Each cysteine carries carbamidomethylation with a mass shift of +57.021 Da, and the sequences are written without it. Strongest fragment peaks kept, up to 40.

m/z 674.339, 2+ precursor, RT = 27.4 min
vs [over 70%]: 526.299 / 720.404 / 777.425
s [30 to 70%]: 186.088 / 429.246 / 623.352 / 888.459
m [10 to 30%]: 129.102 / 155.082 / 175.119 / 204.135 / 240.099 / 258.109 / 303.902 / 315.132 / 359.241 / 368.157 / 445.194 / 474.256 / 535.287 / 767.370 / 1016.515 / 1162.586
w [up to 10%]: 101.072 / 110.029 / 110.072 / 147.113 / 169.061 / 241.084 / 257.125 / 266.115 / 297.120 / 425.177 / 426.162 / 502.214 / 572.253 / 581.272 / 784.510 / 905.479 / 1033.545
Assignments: 147.11 [y1] | 204.14 [y2] | 429.25 [y4] | 526.30 [y5] | 623.35 [y6] | 720.40 [y7] | 777.43 [y8] | 905.48 [y9] | 1033.55 [y10] | 1162.59 [y11] | 186.09 [b2] | 315.13 [b3] | 129.10 [y1-H2O] | 888.46 [y9-NH3] | 1016.52 [y10-NH3] | 169.06 [b2-NH3] | 297.12 [b3-H2O] | 425.18 [b4-H2O] | 426.16 [b4-NH3] | 155.08 [int. GP] | 257.13 [int. QQ] | 258.11 [int. QQ[Deamidated]] | 101.07 [imm(Q)]
Suggested sequence: GQQ[Deamidated]QQGPPPPQGK [very strong, 99%]
Molecular formula: C57H90N18O20
Share of listed intensity explained: 74%
Cleavages seen: 10 of 12
Taxon: Homo sapiens

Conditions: Sample species: Homo sapiens. Recorded for this sample: material: stimulated saliva; extract: LysC and trypsin digest; method: nano-LC C18 reversed phase, Q Exactive HF, top12 DDA HCD. Tandem mass spectra were obtained by HCD.